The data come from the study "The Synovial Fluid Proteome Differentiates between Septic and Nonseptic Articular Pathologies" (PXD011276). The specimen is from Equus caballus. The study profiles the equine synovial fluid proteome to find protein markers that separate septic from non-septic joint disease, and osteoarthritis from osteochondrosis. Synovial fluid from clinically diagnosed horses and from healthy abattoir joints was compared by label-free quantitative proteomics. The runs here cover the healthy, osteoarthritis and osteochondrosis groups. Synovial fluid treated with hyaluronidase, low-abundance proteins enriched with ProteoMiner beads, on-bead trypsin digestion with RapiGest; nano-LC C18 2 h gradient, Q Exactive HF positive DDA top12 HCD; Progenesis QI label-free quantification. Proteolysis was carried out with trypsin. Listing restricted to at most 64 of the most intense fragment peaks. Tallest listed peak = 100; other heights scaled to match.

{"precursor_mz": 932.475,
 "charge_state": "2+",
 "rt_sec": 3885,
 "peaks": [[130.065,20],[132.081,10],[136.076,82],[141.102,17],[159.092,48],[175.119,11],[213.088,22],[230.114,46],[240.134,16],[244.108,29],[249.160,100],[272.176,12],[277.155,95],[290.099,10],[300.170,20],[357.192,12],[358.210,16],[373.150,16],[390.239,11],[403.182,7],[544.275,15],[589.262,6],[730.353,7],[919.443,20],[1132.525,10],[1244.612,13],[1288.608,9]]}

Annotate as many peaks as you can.
  230.114 y2
  358.210 y3
  544.275 y5
  730.353 y6
  1132.525 y10
  1288.608 y12
  277.155 b2
  390.239 b3
  213.088 y2-NH3
  249.160 a2
  244.108 WG internal
  272.176 IW-CO internal
  290.099 SSD internal
  300.170 IW internal
  357.192 IWG internal
  373.150 WGE internal
  403.182 SSDL internal
  136.076 imm Y
  159.092 imm W

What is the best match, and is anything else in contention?
YLIWGVSSDLWGEKPN
Posterior probability: 90%